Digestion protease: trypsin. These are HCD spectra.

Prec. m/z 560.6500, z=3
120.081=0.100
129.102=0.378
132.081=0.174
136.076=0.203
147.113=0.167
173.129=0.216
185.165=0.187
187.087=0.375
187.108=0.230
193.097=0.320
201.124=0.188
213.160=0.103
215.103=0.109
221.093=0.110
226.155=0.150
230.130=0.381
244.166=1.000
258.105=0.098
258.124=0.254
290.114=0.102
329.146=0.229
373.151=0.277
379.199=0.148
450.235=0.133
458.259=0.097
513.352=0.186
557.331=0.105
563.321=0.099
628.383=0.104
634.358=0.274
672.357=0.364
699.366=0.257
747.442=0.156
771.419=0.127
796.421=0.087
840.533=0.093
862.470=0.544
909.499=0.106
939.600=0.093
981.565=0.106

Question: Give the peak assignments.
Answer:
y1: 147.113
y2: 244.166
y4: 458.259
y5: 557.331
y6: 672.357
y7: 771.419
y9: 981.565
b2: 258.105
b3: 329.146
b6: 699.366
b7: 796.421
b8: 909.499
y1-H2O: 129.102
y2-H2O: 226.155

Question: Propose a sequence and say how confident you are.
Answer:
#1 (carb)-DVAIKEPLVDVVDPK | 0.90

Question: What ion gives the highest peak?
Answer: m/z 244.166 is y2: the last 2 residues (PK), charge 1+.

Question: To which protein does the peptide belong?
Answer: Protein arginine N-methyltransferase 1 (PRMT1, Q99873), residues 229 to 243.